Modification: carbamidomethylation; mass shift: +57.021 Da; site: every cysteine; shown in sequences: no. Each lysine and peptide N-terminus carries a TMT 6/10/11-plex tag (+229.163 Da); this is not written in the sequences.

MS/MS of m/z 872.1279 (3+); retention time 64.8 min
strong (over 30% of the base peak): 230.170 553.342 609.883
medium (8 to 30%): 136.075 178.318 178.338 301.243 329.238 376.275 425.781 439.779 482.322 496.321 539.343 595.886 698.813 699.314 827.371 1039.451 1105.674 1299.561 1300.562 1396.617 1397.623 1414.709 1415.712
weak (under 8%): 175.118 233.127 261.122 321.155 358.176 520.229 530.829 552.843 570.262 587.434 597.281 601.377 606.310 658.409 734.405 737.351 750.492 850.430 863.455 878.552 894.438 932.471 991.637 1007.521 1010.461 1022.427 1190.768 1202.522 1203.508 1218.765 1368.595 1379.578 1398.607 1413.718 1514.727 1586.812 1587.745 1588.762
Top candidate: KYQLNLPPYPDTECVYR
Confidence: almost certain
Modified residues: only the fixed ones
Calculated monoisotopic mass: 2613.3667 Da
Backbone bonds with an ion: 12 of 16
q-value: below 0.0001
Protein: NAD(P)H-hydrate epimerase (NAXE, Q8NCW5)
Residues: 270-286
Species: Homo sapiens
Neutral mass: 2613.362 Da
Order taken from the database: P10-D11, T12-E13, C14-Y16
Annotation:
* 175.118 = y1
* 597.281 = y4
* 827.371 = y6
* 1039.451 = y8
* 520.229 = y8++
* 1202.522 = y9
* 1299.561 = y10
* 1396.617 = y11
* 698.813 = y11++
* 587.434 = b1
* 750.492 = b2
* 878.552 = b3
* 439.779 = b3++
* 991.637 = b4
* 496.321 = b4++
* 1105.674 = b5
* 553.342 = b5++
* 1218.765 = b6
* 609.883 = b6++
* 658.409 = b7++
* 321.155 = y2-NH3
* 1022.427 = y8-NH3
* 601.377 = b6-NH3++
* 1190.768 = a6
* 233.127 = int PY-CO
* 261.122 = int PY
* 358.176 = int PPY
* 136.075 = Imm-Y
* 230.170 = whole tag
* 699.314 = y11++ 13C
* 1300.562 = y10 13C
* 1397.623 = y11 13C

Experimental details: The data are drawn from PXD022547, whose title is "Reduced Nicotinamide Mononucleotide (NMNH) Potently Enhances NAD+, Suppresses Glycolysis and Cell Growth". The analysed material came from Homo sapiens. Sample conditions: material: cultured cells. The protease used was trypsin. Peptides were fragmented with HCD and the spectra were recorded on Orbitrap Fusion Lumos.